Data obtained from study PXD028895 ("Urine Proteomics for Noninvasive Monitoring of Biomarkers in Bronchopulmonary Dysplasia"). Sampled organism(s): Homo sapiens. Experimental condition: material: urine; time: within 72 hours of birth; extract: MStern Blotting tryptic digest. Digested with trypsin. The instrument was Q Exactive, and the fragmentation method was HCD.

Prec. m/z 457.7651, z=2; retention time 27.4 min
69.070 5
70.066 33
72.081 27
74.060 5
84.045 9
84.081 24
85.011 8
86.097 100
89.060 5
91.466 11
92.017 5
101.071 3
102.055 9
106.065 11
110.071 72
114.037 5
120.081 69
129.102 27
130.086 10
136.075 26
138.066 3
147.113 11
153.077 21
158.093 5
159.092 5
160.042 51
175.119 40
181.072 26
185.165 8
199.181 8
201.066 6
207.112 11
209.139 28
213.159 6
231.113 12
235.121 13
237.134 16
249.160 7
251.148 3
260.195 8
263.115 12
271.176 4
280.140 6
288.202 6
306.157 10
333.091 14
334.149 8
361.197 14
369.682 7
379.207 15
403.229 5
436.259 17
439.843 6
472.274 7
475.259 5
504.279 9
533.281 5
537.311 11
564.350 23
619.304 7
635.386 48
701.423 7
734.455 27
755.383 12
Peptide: (carb)-HVAYIIR - 0.85; alternatively none of these - 0.15
Mods: carbamylation on the N-terminus | Error: +2.5 ppm | Share of listed intensity explained: 41% | Cleavages seen: 5 of 6 | Neutral mass: 913.516 Da | Order not shown by the fragments: Y4-I5
Annotation:
86.097  immonium L/I
110.071  immonium H
635.386  y5
175.119  y1
72.081  immonium V
734.455  y6
136.075  immonium Y
181.072  b1
564.350  y4
153.077  a1
280.140  b2
288.202  y2
158.093  y1-17
271.176  y2-17